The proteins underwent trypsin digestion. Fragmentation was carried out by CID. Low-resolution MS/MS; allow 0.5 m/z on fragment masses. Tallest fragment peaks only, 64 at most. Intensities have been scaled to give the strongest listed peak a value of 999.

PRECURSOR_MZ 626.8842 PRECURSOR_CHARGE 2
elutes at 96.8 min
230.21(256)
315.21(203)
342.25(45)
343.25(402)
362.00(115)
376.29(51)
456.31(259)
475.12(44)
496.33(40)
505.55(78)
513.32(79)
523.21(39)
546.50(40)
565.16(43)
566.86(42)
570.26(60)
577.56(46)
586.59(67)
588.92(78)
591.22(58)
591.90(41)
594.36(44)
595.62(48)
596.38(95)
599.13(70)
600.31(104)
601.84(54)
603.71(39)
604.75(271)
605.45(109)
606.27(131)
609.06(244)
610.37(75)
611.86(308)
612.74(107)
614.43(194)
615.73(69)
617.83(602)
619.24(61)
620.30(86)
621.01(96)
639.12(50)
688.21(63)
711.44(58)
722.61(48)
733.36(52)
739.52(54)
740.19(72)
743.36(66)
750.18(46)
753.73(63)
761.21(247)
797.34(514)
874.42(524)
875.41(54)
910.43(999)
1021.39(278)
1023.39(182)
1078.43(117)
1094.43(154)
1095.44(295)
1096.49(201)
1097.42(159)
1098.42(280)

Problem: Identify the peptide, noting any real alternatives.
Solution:
- [TMT6plex]-ILGTFLFGR (99%)

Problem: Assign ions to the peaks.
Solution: 315.21: a1, 343.25: b1, 362.00: y3-NH3 or y6-H2O++, 456.31: b2, 475.12: y4-NH3, 513.32: b3, 596.38: b4-H2O, 614.43: b4, 617.83: p-H2O++, 733.36: a5, 740.19: y6, 743.36: b5-H2O, 761.21: b5, 797.34: y7, 874.42: b6, 875.41: b6 isotope, 910.43: y8, 1021.39: b7, 1078.43: b8

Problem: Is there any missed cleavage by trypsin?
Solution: Count: 0.

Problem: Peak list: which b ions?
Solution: b1, b2, b3, b4, b5, b6, b7 and b8.